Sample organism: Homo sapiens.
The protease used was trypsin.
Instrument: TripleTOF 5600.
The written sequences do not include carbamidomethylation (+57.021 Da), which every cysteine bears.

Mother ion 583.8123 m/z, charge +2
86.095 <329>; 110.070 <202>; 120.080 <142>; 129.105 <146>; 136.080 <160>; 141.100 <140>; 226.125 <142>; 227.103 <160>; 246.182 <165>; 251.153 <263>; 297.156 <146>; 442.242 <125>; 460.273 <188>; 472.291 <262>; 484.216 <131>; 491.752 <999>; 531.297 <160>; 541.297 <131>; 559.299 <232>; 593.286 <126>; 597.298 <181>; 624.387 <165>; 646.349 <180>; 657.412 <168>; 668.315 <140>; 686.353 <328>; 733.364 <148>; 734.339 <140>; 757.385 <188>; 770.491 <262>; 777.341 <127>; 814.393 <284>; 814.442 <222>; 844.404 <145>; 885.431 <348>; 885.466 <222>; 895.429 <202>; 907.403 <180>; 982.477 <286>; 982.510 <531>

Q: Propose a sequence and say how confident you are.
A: AIPAGAFTQYK
Probability: 99%
Alternatives: none in contention

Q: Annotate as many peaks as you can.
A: 86.095 -> immonium L/I; 120.080 -> immonium F; 297.156 -> int(PAGA); 491.752 -> y9++; 686.353 -> y5; 757.385 -> y6; 814.393 -> y7; 885.431 -> y8; 982.510 -> y9

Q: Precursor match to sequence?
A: m/z (calc) = 583.8139; error = -2.7 ppm.

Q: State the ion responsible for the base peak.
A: Ion y9++ is the peak at m/z 491.752: the last 9 residues (PAGAFTQYK), charge 2+.

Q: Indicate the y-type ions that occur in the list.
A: y5, y6, y7, y8 and y9.